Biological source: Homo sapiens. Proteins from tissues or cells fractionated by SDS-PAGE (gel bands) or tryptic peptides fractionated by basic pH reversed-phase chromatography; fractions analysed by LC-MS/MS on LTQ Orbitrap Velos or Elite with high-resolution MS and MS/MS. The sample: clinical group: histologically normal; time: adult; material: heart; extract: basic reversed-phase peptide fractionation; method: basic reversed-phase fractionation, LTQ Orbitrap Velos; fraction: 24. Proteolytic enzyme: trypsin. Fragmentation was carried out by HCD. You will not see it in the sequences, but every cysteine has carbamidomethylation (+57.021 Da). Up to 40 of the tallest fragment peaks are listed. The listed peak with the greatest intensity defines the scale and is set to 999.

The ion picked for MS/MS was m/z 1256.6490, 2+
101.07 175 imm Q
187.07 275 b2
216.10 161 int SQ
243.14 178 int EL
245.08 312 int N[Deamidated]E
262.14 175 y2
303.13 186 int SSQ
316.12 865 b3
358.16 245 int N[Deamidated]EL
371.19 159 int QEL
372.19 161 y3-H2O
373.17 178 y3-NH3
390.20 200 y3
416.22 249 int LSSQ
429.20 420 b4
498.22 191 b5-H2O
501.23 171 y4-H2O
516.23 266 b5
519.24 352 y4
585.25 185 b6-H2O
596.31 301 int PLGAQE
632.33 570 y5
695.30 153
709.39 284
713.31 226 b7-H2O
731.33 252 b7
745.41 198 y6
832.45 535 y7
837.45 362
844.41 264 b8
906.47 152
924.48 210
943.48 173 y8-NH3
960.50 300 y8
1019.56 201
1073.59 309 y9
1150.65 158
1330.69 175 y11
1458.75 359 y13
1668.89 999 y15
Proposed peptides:
1) AN[Deamidated]ELSSQLPLGAQELQSILEQDK (prob. 99%)
PTMs: deamidation on N2
Chemical formula: C107H178N28O41
Theoretical neutral mass: 2511.2704 Da
Explained intensity: 87%
Bond coverage: 16 of 22
Source protein: Titin (TTN, Q8WZ42)
Organism: Homo sapiens
Observed mass: 2511.283 Da